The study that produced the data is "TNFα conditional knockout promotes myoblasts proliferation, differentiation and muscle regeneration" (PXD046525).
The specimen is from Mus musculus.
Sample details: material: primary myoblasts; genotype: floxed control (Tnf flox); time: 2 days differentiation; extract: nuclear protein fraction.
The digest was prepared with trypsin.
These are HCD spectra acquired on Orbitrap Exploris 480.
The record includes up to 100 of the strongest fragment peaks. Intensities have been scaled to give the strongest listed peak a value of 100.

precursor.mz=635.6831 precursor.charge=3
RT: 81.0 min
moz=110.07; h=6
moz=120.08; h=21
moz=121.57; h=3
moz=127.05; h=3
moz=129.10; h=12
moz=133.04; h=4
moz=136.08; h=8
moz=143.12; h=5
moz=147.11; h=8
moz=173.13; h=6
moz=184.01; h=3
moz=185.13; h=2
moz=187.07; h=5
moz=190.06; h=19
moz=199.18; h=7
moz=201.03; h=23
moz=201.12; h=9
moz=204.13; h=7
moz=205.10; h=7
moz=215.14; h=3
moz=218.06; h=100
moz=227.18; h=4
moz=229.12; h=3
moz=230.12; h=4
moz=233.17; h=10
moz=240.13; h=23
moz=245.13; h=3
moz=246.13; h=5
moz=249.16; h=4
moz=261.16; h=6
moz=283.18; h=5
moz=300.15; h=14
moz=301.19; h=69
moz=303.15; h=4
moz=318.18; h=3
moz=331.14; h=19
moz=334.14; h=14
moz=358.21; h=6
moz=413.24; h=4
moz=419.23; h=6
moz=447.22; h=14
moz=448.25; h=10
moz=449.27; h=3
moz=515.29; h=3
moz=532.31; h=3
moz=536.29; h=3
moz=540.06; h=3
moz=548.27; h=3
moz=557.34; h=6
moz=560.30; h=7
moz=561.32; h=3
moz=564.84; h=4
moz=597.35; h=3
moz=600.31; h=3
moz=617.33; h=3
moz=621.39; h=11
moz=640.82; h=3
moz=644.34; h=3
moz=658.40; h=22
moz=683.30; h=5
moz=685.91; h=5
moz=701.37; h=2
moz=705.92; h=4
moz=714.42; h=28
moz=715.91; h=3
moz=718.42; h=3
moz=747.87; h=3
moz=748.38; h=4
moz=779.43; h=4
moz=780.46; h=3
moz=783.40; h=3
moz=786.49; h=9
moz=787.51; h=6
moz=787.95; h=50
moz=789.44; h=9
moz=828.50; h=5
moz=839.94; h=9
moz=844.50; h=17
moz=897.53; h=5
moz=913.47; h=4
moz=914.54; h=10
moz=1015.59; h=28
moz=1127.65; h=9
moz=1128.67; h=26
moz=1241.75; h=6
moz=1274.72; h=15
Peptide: GC[Carbamidomethyl]IFGELLTQKPLFPGK
Estimated confidence: firm, 99%
Competing matches: n/a
Modifications: carbamidomethylation on C2; Matched intensity: 71%; Cleavages seen: 14 of 16; From protein: Cyclin-dependent kinase 11B (Cdk11b, P24788); Neutral mass: 1904.027 Da; Termini: one end was not made by the enzyme; Residues whose order the peaks leave open: G1-C2, P12-L13
Ion assignments: [(147.11, "y1"), (204.13, "y2"), (301.19, "y3"), (448.25, "y4"), (658.40, "y6"), (786.49, "y7"), (914.54, "y8"), (1015.59, "y9"), (1128.67, "y10"), (564.84, "y10^2"), (1241.75, "y11"), (621.39, "y11^2"), (685.91, "y12^2"), (714.42, "y13^2"), (787.95, "y14^2"), (844.50, "y15^2"), (218.06, "b2"), (331.14, "b3"), (129.10, "y1-H2O"), (283.18, "y3-H2O"), (897.53, "y8-NH3"), (449.27, "y8-NH3^2"), (779.43, "y14-NH3^2"), (190.06, "a2"), (303.15, "a3"), (187.07, "internal GE"), (199.18, "internal LL-CO"), (205.10, "internal FG"), (215.14, "internal LT"), (227.18, "internal LL"), (230.12, "internal TQ"), (233.17, "internal IF-CO"), (261.16, "internal IF"), (300.15, "internal GEL"), (318.18, "internal IFG"), (334.14, "internal FGE"), (358.21, "internal PLF"), (413.24, "internal GELL"), (447.22, "internal IFGE"), (120.08, "imm. F"), (133.04, "imm. C(cam)")]